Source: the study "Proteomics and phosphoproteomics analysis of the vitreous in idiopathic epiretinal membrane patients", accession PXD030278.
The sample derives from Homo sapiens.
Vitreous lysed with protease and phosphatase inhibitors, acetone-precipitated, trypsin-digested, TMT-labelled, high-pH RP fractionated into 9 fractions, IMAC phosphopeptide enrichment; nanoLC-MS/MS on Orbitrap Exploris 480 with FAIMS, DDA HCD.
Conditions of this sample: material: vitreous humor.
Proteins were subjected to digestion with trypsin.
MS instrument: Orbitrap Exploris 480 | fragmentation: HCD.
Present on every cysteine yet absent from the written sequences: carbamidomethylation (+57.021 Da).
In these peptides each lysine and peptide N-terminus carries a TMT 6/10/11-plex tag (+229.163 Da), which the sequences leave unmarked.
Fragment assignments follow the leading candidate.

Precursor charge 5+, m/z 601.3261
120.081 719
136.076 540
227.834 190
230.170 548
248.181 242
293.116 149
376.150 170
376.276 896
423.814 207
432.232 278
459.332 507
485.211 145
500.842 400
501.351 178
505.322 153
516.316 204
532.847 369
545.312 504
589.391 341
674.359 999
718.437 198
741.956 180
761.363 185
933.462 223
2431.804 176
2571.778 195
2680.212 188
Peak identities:
m/z 674.36: b4
m/z 376.28: y1
m/z 230.17: intact tag
m/z 136.08: Y immonium
m/z 459.33: y4++
m/z 545.31: b3
m/z 532.85: y5++
m/z 589.39: y6++
m/z 432.23: b2
m/z 933.46: b6
m/z 423.81: y3++
m/z 718.44: y8++
m/z 293.12: internal YE
Suggested sequence: SDLEMQYETLQEELM[+15.9949]ALKK
Estimated probability: 99%
Modifications: oxidation on M15 | Elemental formula: C123[13C]12H223N26[15N]3O42S2 | Calculated monoisotopic mass: 3001.5960 Da | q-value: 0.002 | Source protein: Keratin, type I cytoskeletal 9 (KRT9, P35527) | Observed mass: 3001.594 Da | Order not shown by the fragments: S1-D2, M5-Q6, Y7-Q11, L17-K18